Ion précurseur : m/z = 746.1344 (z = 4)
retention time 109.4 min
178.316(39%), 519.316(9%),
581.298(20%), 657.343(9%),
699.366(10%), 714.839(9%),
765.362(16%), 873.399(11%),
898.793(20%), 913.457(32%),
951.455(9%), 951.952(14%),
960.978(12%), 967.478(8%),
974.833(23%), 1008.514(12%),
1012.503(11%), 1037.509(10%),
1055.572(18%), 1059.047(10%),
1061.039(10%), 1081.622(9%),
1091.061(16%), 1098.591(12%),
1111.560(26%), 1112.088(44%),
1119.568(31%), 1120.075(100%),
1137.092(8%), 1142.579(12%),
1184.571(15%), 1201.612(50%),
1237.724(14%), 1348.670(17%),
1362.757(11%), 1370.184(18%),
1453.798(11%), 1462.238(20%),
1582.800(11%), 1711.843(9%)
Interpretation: VQDPLEIVGLRDTTVTTC[Carbamidomethyl]TGVEM[Oxidation]FRK - 0.90
Modified residues: carbamidomethylation on C18 and oxidation on M23 | Calculated mass: 2980.4998 Da | Precursor error: +2.9 ppm | Explained intensity: 54% | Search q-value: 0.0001 | Residues whose order the peaks leave open: V1-Q2, D3-E6, I7-L10, D12-T13, V15-C18, G20-V21, M23-F24, R25-K26
Peak assignments:
| m/z | ion |
|---|---|
| 581.298 | z_4 |
| 967.478 | z_8 |
| 714.839 | z_12^2 |
| 765.362 | z_13^2 |
| 873.399 | z_15^2 |
| 951.455 | z_16^2 |
| 1142.579 | z_20^2 |
| 913.457 | z_24^3 |
| 699.366 | c_6 |
| 1081.622 | c_10 |
| 1237.724 | c_11 |
| 1453.798 | c_13 |
| 1008.514 | c_18^2 |
| 1059.047 | c_19^2 |
| 1137.092 | c_21^2 |
| 1201.612 | c_22^2 |
| 1348.670 | c_24^2 |
| 1119.568 | b_21-H2O^2 |
| 1120.075 | b_21-NH3^2 |
| 951.952 | z_16^2 iso1 |

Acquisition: Sample details: organism: Homo sapiens; method: Orbitrap Fusion Lumos, trypsin digest, EThcD. Peptides were generated by digestion with trypsin. Note that fragmentation was by EThcD.